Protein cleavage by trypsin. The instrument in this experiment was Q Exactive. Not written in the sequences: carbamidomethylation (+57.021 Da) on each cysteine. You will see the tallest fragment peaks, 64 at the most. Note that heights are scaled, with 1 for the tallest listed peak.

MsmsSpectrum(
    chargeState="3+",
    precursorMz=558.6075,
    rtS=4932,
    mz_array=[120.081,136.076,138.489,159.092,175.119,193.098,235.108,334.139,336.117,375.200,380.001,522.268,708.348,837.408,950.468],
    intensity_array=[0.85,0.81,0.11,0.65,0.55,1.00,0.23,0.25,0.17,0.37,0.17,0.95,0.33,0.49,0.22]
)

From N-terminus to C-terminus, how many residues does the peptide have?
Residue count: 14.

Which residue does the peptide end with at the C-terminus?
Arginine, symbol R.

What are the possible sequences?
GYDFAAVLEWFAER
Confidence: 0.99

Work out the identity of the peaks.
175.12 y1
375.20 y3
522.27 y4
708.35 y5
950.47 y7
336.12 b3
837.41 b8
193.10 a2
334.14 int. DFA
120.08 Imm-F
136.08 Imm-Y
159.09 Imm-W

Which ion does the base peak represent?
m/z: 193.098 | Ion: a2 | Description: the first 2 residues (GY), charge 1+, minus CO

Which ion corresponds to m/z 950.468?
Peak at m/z 950.468, assigned y7: the last 7 residues (LEWFAER), charge 1+.